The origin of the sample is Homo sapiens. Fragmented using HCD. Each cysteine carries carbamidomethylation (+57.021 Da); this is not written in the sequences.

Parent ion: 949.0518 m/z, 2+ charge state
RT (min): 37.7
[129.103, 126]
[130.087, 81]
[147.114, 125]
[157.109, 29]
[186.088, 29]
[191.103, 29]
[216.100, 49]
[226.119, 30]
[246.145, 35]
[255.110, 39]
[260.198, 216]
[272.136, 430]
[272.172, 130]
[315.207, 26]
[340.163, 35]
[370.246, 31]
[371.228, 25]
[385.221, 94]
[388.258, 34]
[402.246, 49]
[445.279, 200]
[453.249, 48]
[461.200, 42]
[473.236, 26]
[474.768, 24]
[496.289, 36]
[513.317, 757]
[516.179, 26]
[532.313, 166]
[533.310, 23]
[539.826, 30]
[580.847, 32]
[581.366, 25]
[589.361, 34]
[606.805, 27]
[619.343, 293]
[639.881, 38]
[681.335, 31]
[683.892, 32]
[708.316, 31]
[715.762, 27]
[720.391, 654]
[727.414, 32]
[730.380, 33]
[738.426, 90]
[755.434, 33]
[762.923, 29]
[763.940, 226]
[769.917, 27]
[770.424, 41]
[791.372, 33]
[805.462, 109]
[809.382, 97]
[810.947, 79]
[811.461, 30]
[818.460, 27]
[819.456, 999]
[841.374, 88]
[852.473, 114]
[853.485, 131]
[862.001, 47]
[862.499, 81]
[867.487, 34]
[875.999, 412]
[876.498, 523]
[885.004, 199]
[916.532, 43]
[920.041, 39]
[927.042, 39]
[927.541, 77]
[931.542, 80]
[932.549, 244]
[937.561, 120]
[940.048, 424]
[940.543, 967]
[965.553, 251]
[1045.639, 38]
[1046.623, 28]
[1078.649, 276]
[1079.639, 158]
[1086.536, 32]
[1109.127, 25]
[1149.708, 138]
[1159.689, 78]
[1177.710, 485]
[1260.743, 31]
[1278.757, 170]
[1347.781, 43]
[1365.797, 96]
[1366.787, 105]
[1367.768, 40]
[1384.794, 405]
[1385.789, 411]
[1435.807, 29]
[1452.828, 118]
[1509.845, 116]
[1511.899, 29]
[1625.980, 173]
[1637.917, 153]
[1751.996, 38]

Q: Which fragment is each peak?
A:
y1-H2O: 129.103
y1-NH3: 130.087
y1: 147.114
internal GQ: 186.088
internal PQ: 226.119
b2-NH3: 255.110
y2: 260.198
b2: 272.136
internal PQN: 340.163
y3-H2O: 370.246
y3-NH3: 371.228
b3: 385.221
y3: 388.258
y4: 445.279
internal PQNI: 453.249
b8-NH3++: 474.768
b4-NH3: 496.289
b4: 513.317
y5: 532.313
b9++: 539.826
b10-NH3++: 580.847
b10++: 589.361
y6: 619.343
b11++: 639.881
y13-H2O++: 683.892
y7: 720.391
b6: 738.426
b14++: 755.434
b15-NH3++: 810.947
y8: 819.456
b7: 852.473
y16-H2O++: 862.001
y16-NH3++: 862.499
b16-NH3++: 867.487
b16++: 875.999
b16++ 13C: 876.498
y9: 932.549
a8: 937.561
precursor-H2O++: 940.048
precursor-NH3++: 940.543
b8: 965.553
y10: 1045.639
b9: 1078.649
y11: 1159.689
b10: 1177.710
b11-H2O: 1260.743
b11: 1278.757
b12-H2O: 1347.781
b12: 1365.797
y13-H2O: 1366.787
y13-NH3: 1367.768
y13: 1384.794
y13 13C: 1385.789
b13-NH3: 1435.807
b13: 1452.828
b14: 1509.845
y15: 1625.980
b15: 1637.917

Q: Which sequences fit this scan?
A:
1) RDLKPQNILVTSSGQIK [0.99]

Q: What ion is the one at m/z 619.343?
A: m/z 619.343 corresponds to y6, i.e. the last 6 residues (SSGQIK), charge 1+.

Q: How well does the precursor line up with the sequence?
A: The m/z should be 949.0469 in theory, so the error is +5.2 ppm.

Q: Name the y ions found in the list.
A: y1, y2, y3, y4, y5, y6, y7, y8, y9, y10, y11, y13 and y15.